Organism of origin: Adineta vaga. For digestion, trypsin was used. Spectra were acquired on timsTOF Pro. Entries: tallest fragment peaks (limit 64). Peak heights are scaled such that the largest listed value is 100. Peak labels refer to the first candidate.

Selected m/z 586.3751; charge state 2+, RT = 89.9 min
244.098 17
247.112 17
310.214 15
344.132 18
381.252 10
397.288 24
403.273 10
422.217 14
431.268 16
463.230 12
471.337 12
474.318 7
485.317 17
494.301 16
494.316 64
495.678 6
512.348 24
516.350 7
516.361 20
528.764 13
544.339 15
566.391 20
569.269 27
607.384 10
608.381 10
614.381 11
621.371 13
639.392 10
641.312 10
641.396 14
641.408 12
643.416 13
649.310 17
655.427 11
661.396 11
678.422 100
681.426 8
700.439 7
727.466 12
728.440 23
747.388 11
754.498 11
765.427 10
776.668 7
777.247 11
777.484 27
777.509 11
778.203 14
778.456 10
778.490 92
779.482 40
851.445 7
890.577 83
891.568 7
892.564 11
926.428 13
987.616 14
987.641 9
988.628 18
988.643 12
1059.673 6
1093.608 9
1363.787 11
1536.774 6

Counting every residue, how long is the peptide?
Its length is 11 residues.

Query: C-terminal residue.
Lysine, i.e. K.

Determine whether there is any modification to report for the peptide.
The answer is no.

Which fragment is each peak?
{"y4": 494.301, "y5": 607.384, "y6": 678.422, "y7": 777.484, "y8": 890.577, "y9": 987.616, "y9^2": 494.316, "y6-NH3": 661.396, "y9-H2O^2": 485.317, "int PIV": 310.214, "int APIV": 381.252, "int VALF": 431.268, "int PIVALF": 641.408}

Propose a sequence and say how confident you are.
LAPIVALFLSK (firm)

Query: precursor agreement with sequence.
The deviation from the calculated m/z of 586.3761 is -1.7 ppm.